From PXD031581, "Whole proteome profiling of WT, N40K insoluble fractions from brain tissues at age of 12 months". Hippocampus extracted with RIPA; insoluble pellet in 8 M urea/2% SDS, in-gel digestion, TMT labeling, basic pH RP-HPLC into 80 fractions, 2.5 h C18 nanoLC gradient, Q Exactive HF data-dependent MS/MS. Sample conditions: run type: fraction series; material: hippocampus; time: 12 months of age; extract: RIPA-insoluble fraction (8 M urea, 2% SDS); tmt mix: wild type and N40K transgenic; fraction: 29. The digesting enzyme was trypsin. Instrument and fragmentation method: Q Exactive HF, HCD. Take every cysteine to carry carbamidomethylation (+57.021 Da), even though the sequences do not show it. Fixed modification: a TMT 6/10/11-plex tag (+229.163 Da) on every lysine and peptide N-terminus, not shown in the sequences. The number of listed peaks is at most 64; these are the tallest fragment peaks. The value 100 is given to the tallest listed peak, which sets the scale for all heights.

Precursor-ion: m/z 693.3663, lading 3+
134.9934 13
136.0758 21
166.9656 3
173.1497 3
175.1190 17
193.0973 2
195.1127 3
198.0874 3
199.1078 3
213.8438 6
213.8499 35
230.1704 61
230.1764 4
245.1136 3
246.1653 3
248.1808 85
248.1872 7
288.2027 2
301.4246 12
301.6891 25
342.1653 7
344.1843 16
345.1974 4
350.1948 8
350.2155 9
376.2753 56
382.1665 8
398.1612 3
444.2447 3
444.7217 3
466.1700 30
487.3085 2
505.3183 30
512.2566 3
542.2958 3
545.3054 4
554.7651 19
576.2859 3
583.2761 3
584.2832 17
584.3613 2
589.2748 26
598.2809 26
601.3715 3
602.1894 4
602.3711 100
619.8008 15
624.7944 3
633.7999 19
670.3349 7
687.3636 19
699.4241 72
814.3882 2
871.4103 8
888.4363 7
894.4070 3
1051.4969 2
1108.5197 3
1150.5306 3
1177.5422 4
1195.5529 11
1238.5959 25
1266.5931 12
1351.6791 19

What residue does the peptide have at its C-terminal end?
Lysine (K)

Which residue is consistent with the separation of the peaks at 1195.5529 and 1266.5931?
Taking the difference yields 71.0402, in agreement with alanine (A), residue mass 71.0371.

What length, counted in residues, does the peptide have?
Residues: 16.

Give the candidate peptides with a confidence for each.
DRADGSGYGSALPPEK
Estimated confidence: very strong, 99%

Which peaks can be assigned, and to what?
136.0758 imm(Y) | 195.1127 int. PP | 230.1704 tag ion | 301.6891 y3++ | 344.1843 b4++ | 345.1974 b1+ | 350.2155 y4++ | 376.2753 y1+ | 444.7217 b7++ | 487.3085 y2-H2O+ | 505.3183 y2+ | 554.7651 b9++ | 584.3613 y3-H2O+ | 589.2748 b10-H2O++ | 598.2809 b10++ | 602.3711 y3+ | 624.7944 b11-H2O++ | 633.7999 b11++ | 670.3349 b4-NH3+ | 687.3636 b4+ | 699.4241 y4+ | 814.3882 b6-NH3+ | 871.4103 b7-NH3+ | 888.4363 b7+ | 1051.4969 b8+ | 1108.5197 b9+ | 1177.5422 b10-H2O+ | 1195.5529 b10+ | 1238.5959 a11+ | 1266.5931 b11+

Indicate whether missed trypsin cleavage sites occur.
Uncut after R2; total 1.